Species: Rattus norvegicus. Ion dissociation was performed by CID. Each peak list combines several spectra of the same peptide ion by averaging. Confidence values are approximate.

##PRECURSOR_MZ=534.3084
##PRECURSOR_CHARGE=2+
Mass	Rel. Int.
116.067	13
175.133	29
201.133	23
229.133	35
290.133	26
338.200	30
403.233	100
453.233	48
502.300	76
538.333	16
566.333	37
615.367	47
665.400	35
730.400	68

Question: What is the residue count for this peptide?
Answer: Its length is 9 residues.

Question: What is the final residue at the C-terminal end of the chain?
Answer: R (arginine).

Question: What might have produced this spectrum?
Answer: E(-18.01)IIDLVLDR
Est. probability: 0.98

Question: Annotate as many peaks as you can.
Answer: {"338.200": "b3", "403.233": "y3", "453.233": "b4", "502.300": "y4", "566.333": "b5", "615.367": "y5", "665.400": "b6", "730.400": "y6"}

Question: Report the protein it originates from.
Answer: Tubulin alpha-1A chain (Tuba1a, P68370), residues 113 to 121; number of other genes with the same peptide: 2.

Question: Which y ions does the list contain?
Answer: y3, y4, y5 and y6.

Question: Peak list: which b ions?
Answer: b3, b4, b5 and b6.

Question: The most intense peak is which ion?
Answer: At m/z 403.233 the ion is y3, which denotes the last 3 residues (LDR), charge 1+.